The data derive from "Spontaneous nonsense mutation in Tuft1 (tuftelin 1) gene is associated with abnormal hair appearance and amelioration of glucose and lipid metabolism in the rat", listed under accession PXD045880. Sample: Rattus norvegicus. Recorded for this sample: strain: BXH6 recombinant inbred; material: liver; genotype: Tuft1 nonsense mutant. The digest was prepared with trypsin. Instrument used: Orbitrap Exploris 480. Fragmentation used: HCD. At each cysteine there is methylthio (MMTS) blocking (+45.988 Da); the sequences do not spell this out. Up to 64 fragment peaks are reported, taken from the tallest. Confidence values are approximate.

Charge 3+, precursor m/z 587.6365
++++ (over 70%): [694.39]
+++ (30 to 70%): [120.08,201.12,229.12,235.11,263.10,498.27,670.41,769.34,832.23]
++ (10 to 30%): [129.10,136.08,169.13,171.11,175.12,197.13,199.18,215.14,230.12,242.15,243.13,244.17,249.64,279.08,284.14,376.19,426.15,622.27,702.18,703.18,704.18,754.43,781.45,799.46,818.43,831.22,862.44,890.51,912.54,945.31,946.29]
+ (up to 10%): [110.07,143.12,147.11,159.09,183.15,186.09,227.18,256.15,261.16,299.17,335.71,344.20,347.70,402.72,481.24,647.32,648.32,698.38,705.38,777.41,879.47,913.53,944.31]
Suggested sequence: M[Oxidation]MFPVFLGQPVPPER
Confidence: uncertain, 50%
Runners-up: MM[Oxidation]FPVFLGQPVPPER - uncertain, 50%
Species: Rattus norvegicus | Observed mass: 1759.888 Da
Identified fragments (first sequence):
m/z 120.08: imm F
m/z 175.12: y1
m/z 249.64: y4++
m/z 279.08: b2
m/z 299.17: y5++
m/z 344.20: internal FPV
m/z 347.70: y6++
m/z 402.72: y7-H2O++
m/z 426.15: b3
m/z 481.24: y4-NH3
m/z 498.27: y4
m/z 622.27: b5
m/z 694.39: y6
m/z 769.34: b6
m/z 818.43: b7-CH4SO
m/z 862.44: y8-NH3
m/z 879.47: y8